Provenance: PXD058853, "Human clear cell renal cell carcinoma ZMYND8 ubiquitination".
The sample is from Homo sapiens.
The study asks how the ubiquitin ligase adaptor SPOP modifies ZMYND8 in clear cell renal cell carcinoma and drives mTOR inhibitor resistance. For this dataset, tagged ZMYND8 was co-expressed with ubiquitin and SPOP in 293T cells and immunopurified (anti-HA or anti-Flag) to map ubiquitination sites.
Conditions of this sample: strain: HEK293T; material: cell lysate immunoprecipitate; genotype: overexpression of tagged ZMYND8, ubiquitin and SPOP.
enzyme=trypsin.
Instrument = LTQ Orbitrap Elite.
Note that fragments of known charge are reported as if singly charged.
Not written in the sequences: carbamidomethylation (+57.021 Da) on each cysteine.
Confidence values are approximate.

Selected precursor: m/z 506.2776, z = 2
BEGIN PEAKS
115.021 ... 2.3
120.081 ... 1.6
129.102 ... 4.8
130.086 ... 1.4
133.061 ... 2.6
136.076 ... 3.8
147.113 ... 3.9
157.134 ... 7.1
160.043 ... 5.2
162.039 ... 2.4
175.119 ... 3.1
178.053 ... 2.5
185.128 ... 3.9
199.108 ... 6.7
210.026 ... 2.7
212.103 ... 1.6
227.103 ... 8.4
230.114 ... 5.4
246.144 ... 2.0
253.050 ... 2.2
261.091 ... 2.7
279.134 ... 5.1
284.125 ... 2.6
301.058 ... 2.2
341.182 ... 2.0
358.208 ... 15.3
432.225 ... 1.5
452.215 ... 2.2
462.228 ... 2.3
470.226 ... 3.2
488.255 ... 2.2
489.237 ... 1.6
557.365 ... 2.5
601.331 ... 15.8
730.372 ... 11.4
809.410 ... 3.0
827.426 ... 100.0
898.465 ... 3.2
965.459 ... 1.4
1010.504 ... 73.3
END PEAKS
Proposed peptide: LAPEGSVPNK
Est. probability: 99%
Molecular formula: C44H74N12O15
Matched intensity: 59%
Bond coverage: 6 of 9
Protein: Ras GTPase-activating protein-binding protein 2 (G3BP2, Q9UN86)
Species: Homo sapiens
Measured neutral mass: 1010.541 Da
Stretches of unproven order: G5-V7, P8-N9
Identified fragments: y(1) +K at 147.113, y(3) +PN at 358.208, y(6) +GSV at 601.331, y(7) +E at 730.372, y(8) +P at 827.426, y(9) +A at 898.465, b(2) +LA at 185.128, y(1)-H2O at 129.102, y(1)-NH3 at 130.086, y(3)-NH3 at 341.182, y(8)-H2O at 809.410, a(2) at 157.134, PE-CO internal at 199.108, PN internal at 212.103, PE internal at 227.103, PEG internal at 284.125, PEGSV internal at 470.226